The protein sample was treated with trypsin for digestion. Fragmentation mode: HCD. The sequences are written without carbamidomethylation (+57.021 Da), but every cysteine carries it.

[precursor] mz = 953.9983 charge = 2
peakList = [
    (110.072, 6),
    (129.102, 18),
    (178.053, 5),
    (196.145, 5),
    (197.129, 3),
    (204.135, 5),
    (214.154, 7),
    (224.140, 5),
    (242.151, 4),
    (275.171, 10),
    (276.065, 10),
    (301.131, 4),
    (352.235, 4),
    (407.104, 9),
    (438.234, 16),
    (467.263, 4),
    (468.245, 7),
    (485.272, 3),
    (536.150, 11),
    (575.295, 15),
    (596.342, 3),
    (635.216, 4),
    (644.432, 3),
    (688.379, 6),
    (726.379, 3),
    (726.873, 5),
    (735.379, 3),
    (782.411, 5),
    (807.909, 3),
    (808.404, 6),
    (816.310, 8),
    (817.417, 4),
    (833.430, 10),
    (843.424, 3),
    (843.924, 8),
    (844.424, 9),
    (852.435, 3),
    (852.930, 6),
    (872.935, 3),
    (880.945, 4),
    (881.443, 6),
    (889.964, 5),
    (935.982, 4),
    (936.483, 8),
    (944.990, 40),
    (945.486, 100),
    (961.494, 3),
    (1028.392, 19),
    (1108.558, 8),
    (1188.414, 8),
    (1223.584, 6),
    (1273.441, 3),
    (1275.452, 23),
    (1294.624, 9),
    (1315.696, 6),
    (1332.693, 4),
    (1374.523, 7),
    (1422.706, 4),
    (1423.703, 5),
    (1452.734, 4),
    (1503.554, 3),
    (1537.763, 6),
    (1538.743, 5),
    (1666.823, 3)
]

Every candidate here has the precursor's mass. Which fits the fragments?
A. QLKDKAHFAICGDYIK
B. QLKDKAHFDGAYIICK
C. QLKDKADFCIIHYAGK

C (QLKDKADFCIIHYAGK).

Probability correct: 0.99
Fragment assignments: 204.135 y2; 275.171 y3; 438.234 y4; 575.295 y5; 688.379 y6; 961.494 y8; 1108.558 y9; 1223.584 y10; 1294.624 y11; 1422.706 y12; 1537.763 y13; 833.430 y14 2+; 889.964 y15 2+; 242.151 b2; 485.272 b4; 1332.693 b11; 735.379 b12 2+; 852.435 b14 2+; 880.945 b15 2+; 129.102 y1-H2O; 881.443 y15-NH3 2+; 224.140 b2-H2O; 352.235 b3-H2O; 467.263 b4-H2O; 468.245 b4-NH3; 596.342 b5-NH3; 782.411 b7-NH3; 1452.734 b12-NH3; 726.379 b12-H2O 2+; 726.873 b12-NH3 2+; 807.909 b13-H2O 2+; 808.404 b13-NH3 2+; 843.424 b14-H2O 2+; 843.924 b14-NH3 2+; 214.154 a2; 944.990 precursor-H2O 2+; 945.486 precursor-NH3 2+; 301.131 HY internal; 110.072 imm H; 844.424 b14-NH3 2+ isotope; 852.930 b14 2+ isotope; 1423.703 y12 isotope